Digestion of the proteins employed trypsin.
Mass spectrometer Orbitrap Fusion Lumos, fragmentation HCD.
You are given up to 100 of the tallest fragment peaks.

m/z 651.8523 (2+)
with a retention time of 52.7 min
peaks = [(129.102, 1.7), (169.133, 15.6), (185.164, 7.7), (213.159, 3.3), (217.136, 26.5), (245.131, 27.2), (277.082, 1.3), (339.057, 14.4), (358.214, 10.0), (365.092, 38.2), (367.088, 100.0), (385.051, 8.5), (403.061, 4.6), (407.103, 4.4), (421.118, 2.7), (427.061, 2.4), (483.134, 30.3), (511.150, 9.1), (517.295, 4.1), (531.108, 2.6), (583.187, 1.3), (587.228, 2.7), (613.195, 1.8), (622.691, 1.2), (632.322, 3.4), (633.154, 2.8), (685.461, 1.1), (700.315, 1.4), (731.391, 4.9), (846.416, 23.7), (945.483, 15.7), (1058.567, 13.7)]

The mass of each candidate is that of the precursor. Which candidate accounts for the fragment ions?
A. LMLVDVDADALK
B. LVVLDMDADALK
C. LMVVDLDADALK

Best fit: A

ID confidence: secure, 99%
Labelled peaks: 129.102 -> y1-H2O; 217.136 -> a2; 245.131 -> b2; 358.214 -> b3; 517.295 -> y5; 632.322 -> y6; 731.391 -> y7; 846.416 -> y8; 945.483 -> y9; 1058.567 -> y10